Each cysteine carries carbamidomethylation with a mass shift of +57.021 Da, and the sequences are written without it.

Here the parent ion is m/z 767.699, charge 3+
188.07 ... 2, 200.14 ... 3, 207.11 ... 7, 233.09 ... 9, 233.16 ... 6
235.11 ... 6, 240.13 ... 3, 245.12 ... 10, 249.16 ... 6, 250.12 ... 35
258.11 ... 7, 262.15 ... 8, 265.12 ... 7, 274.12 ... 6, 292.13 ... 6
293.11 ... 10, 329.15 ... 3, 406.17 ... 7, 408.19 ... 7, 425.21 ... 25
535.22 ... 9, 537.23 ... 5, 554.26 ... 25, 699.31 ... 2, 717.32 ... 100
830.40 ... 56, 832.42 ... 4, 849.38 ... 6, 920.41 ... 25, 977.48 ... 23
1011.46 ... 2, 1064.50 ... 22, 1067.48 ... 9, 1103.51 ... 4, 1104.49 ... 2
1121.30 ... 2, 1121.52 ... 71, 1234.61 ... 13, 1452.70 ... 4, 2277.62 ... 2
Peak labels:
262.15 → y2
425.21 → y3
554.26 → y4
717.32 → y5
830.40 → y6
977.48 → y7
1064.50 → y8
1121.52 → y9
1234.61 → y10
1452.70 → y12
406.17 → b3
535.22 → b4
849.38 → b7
920.41 → b8
1067.48 → b9
245.12 → y2-NH3
408.19 → y3-NH3
537.23 → y4-NH3
699.31 → y5-H2O
1103.51 → y9-H2O
1104.49 → y9-NH3
1011.46 → b17-H2O 2+
250.12 → a2
200.14 → int AK
207.11 → int SF-CO
235.11 → int SF
258.11 → int QE
265.12 → int YE-CO
292.13 → int YQ
293.11 → int YE
329.15 → int QEA
Peptide: NYQEAKDAFLGSFLYEYSR 0.99
PTMs: none
Molecular formula: C106H149N25O33
Theoretical neutral mass: 2300.0750 Da
Cleavages seen: 13 of 18
Protein: Albumin (ALB, P02769)
Location: 341-359

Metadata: The material is from Homo sapiens. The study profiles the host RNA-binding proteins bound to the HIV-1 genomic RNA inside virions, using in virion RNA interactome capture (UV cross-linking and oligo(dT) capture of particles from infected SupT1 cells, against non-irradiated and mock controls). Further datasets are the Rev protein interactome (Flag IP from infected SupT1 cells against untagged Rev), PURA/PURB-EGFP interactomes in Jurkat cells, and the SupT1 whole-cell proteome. Recorded for this sample: strain: SupT1; material: virion RNA interactome capture eluate (oligo(dT) capture of purified viral particles). Peptides were generated by digestion with trypsin. MS/MS acquired on Q Exactive. Note that fragments of known charge are reported as if singly charged.